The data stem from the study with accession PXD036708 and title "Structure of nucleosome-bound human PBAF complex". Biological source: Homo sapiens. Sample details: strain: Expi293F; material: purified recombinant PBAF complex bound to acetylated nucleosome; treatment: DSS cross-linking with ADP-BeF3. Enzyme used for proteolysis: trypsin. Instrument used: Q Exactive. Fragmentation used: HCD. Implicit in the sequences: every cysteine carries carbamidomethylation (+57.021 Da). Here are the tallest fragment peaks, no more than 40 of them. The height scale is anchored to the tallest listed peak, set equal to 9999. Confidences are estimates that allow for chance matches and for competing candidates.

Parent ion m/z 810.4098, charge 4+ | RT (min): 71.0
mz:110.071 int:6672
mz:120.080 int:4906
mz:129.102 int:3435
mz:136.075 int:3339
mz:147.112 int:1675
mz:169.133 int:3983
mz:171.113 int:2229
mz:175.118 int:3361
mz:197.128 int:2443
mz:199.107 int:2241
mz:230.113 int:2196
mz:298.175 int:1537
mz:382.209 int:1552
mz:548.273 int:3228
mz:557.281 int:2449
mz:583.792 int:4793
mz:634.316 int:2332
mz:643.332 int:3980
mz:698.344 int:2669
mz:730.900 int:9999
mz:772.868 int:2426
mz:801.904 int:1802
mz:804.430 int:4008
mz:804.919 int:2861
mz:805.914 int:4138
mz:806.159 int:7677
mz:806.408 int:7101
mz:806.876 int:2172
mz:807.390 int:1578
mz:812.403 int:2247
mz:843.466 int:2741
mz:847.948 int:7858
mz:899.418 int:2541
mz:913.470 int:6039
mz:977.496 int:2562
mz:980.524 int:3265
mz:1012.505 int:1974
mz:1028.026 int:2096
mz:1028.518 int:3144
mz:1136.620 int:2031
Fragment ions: [(730.900, "y14²⁺"), (847.948, "y16²⁺"), (806.159, "parent-NH3⁴⁺"), (806.408, "parent-NH3⁴⁺ M+1"), (110.071, "Imm-H"), (913.470, "y17²⁺"), (120.080, "Imm-F"), (805.914, "parent-H2O⁴⁺"), (804.430, "y15²⁺"), (169.133, "internal PV-CO"), (175.118, "y1"), (980.524, "y9"), (843.466, "y8"), (698.344, "b7"), (977.496, "y18²⁺"), (899.418, "b9"), (197.128, "internal PV"), (199.107, "b2"), (171.113, "a2"), (230.113, "internal TQ"), (1028.026, "y19²⁺"), (1136.620, "y11"), (1012.505, "b10"), (382.209, "internal PVAN"), (298.175, "b3")]
Likeliest peptide: TPVANQSSNLTATQMSFPVQGVHTVAQT[-18.0106]VSR [0.30]; alternatively TPVANQSSNLTATQMSFPVQGVHT[-18.0106]VAQTVSR [0.30]; alternatively TPVANQSSNLTATQMSFPVQGVHTVAQTVS[-18.0106]R [0.25]
These differ only in where the modification sits.
Neutral mass: 3237.610 Da